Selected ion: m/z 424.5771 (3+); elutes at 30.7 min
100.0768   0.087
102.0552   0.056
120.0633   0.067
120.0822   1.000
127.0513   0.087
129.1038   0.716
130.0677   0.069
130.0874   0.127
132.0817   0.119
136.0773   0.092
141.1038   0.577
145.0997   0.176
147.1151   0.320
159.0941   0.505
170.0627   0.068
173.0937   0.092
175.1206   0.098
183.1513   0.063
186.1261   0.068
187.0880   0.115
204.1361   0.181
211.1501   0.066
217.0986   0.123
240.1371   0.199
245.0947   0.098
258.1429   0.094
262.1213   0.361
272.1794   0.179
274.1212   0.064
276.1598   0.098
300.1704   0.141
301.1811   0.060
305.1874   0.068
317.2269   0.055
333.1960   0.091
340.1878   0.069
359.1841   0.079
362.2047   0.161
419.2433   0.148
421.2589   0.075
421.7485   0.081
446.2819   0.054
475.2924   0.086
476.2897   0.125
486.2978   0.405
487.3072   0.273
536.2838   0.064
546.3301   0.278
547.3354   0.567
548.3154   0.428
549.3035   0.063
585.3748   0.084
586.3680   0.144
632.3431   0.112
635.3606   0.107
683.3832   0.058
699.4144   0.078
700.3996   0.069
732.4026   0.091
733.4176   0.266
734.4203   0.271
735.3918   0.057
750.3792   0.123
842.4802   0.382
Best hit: ATEKPLGELWK, 85%
PTMs: none
Calculated monoisotopic mass: 1270.6921 Da
Share of listed intensity explained: 25%
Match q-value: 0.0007
From protein: Thymidylate kinase (DTYMK, P23919)
Residues: 202-212
Observed mass: 1270.709 Da
Peptide ends: one end was not made by the enzyme
Residues whose order the peaks leave open: A1-T2, E3-K4, P5-L6, G7-E8
Peak annotations:
100.0768   0.087 [unassigned]
102.0552   0.056 [immonium E]
120.0633   0.067 [unassigned]
120.0822   1.000 [unassigned]
127.0513   0.087 [unassigned]
129.1038   0.716 [y1-18]
130.0677   0.069 [unassigned]
130.0874   0.127 [y1-17]
132.0817   0.119 [unassigned]
136.0773   0.092 [unassigned]
141.1038   0.577 [unassigned]
145.0997   0.176 [a2]
147.1151   0.320 [y1]
159.0941   0.505 [immonium W]
170.0627   0.068 [unassigned]
173.0937   0.092 [b2]
175.1206   0.098 [unassigned]
183.1513   0.063 [unassigned]
186.1261   0.068 [unassigned]
187.0880   0.115 [unassigned]
204.1361   0.181 [unassigned]
211.1501   0.066 [unassigned]
217.0986   0.123 [unassigned]
240.1371   0.199 [unassigned]
245.0947   0.098 [unassigned]
258.1429   0.094 [unassigned]
262.1213   0.361 [unassigned]
272.1794   0.179 [unassigned]
274.1212   0.064 [unassigned]
276.1598   0.098 [unassigned]
300.1704   0.141 [unassigned]
301.1811   0.060 [unassigned]
305.1874   0.068 [unassigned]
317.2269   0.055 [unassigned]
333.1960   0.091 [y2]
340.1878   0.069 [b7-18^2+]
359.1841   0.079 [unassigned]
362.2047   0.161 [unassigned]
419.2433   0.148 [unassigned]
421.2589   0.075 [unassigned]
421.7485   0.081 [y7^2+]
446.2819   0.054 [y3]
475.2924   0.086 [unassigned]
476.2897   0.125 [unassigned]
486.2978   0.405 [unassigned]
487.3072   0.273 [unassigned]
536.2838   0.064 [unassigned]
546.3301   0.278 [unassigned]
547.3354   0.567 [unassigned]
548.3154   0.428 [unassigned]
549.3035   0.063 [unassigned]
585.3748   0.084 [unassigned]
586.3680   0.144 [unassigned]
632.3431   0.112 [y5]
635.3606   0.107 [unassigned]
683.3832   0.058 [unassigned]
699.4144   0.078 [unassigned]
700.3996   0.069 [unassigned]
732.4026   0.091 [unassigned]
733.4176   0.266 [unassigned]
734.4203   0.271 [unassigned]
735.3918   0.057 [unassigned]
750.3792   0.123 [unassigned]
842.4802   0.382 [y7]

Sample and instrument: Material from Homo sapiens was analysed. The sample: strain: HK-2; material: cells. The peptides result from digestion with trypsin. The mass spectrometer used was Q Exactive, with HCD as the fragmentation method.